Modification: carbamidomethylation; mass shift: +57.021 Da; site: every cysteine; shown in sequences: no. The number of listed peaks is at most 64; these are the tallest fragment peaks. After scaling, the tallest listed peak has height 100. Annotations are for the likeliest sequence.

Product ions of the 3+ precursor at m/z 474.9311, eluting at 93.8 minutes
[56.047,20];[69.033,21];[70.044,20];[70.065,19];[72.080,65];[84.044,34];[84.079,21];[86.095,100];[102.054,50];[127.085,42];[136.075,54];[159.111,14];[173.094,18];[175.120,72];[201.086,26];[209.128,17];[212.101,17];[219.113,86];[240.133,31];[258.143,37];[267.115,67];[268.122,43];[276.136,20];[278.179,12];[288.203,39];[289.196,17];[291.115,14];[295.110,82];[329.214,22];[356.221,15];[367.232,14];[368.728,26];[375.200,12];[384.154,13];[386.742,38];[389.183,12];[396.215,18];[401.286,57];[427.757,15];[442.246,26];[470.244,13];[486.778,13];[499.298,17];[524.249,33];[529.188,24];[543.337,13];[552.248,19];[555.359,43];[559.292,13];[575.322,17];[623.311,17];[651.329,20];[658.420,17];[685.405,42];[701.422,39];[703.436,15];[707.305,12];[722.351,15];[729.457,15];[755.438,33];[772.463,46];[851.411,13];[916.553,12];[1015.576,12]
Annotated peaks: y1 = 175.120, y2 = 288.203, y3 = 401.286, y5 = 701.422, y6 = 772.463, y6++ = 386.742, y9 = 1015.576, b2 = 295.110, b5 = 552.248, b6 = 651.329, b7 = 722.351, b8 = 851.411, y4-NH3 = 555.359, y4-NH3++ = 278.179, y6-NH3 = 755.438, y7-NH3++ = 427.757, y9-H2O++ = 499.298, b10-H2O++ = 559.292, a2 = 267.115, a5 = 524.249, int AE = 201.086, int LGS-H2O = 240.133, int LGS = 258.143, int MLGS = 389.183, V immonium = 72.080, E-H2O immonium = 84.044, L/I immonium = 86.095, E immonium = 102.054, Y immonium = 136.075
Leading candidate: YMLGSVAEK[Carbamyl]LLR
Probability correct: 90%
Modified residues: carbamylation on K9
Molecular formula: C63H107N17O18S
Theoretical neutral mass: 1421.7701 Da
Error: +1.0 ppm
Share of listed intensity explained: 59%
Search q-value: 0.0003
Source protein: Universal stress protein (uspA, I3R6M7)
Location: 266-277
Taxon: Haloferax mediterranei

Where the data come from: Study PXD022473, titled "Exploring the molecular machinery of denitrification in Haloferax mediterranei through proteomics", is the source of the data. The biological source of the sample is Haloferax mediterranei ATCC 33500. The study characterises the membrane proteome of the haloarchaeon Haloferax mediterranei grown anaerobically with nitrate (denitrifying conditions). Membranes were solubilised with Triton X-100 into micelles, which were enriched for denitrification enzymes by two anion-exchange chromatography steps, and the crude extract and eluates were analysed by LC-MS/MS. Recorded for this sample: strain: R-4 (ATCC 33500); material: membrane fraction (detergent micelles); genotype: wild type; treatment: anaerobic with 50 mM nitrate (denitrifying); time: 6 days anaerobic incubation; medium: 20% salt water with 0.5% yeast extract; extract: Triton X-100 solubilised membrane proteins; method: reversed-phase peptide LC, positive ESI QTOF, Auto MS/MS. The digestion used trypsin. The experiment used CID for fragmentation.